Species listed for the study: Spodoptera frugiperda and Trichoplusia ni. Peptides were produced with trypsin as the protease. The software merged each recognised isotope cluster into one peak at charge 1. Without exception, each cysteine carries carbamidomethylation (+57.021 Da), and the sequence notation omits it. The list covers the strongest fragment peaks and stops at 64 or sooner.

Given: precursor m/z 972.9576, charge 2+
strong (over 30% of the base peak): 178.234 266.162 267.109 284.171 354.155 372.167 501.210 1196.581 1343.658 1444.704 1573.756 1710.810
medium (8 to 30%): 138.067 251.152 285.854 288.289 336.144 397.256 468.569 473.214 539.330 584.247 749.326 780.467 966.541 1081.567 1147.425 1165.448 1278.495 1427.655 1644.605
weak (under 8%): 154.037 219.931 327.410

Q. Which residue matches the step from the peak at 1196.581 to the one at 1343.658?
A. The distance between the peaks is 147.077, which fits the residue mass of phenylalanine (F), 147.068.

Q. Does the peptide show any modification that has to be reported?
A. No modifications to list.

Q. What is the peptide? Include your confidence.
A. FSHETFDDGEIQAALHK
Probability: 0.99
Other contenders: none in contention

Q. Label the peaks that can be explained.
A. int. LH at 251.152; y(2)-H2O at 266.162; int. HE at 267.109; y(2) at 284.171; b(3)-H2O at 354.155; b(3) at 372.167; y(3) at 397.256; a(4) at 473.214; b(4) at 501.210; y(5) at 539.330; b(5)-H2O at 584.247; b(6) at 749.326; y(7) at 780.467; y(9) at 966.541; y(10) at 1081.567; b(10)-H2O at 1147.425; b(10) at 1165.448; y(11) at 1196.581; y(12) at 1343.658; y(13) at 1444.704; y(14) at 1573.756; y(15) at 1710.810

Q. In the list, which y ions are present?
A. y2, y3, y5, y7, y9, y10, y11, y12, y13, y14 and y15.

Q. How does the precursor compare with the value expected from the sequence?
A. Since the calculated m/z is 972.9580, the error works out to -0.4 ppm.

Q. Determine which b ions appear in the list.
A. b3, b4, b6 and b10.